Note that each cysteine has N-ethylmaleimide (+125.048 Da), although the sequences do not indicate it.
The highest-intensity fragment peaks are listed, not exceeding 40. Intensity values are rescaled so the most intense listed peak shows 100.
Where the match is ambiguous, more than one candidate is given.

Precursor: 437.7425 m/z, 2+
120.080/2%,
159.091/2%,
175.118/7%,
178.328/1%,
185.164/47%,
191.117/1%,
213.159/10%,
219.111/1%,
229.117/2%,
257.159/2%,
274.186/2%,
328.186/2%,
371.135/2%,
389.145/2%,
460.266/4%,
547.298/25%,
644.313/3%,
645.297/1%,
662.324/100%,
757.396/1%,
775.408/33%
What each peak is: 175.118 (y1); 274.186 (y2); 460.266 (y3); 547.298 (y4); 662.324 (y5); 775.408 (y6); 213.159 (b2); 328.186 (b3); 257.159 (y2-NH3); 644.313 (y5-H2O); 645.297 (y5-NH3); 757.396 (y6-H2O); 185.164 (a2); 229.117 (int LD); 371.135 (int DSW-H2O); 389.145 (int DSW); 159.091 (immonium W)
Peptide: VLDSWVR
Estimated probability: 0.99
Modifications: none; Formula: C40H63N11O11; Intensity explained: 98%; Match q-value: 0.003; Residues whose order the peaks leave open: none

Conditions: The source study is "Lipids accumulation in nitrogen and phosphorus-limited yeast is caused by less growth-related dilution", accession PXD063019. Species listed for the study: Yarrowia lipolytica and Rhodotorula toruloides. Digest: trypsin. Fragmentation used: HCD.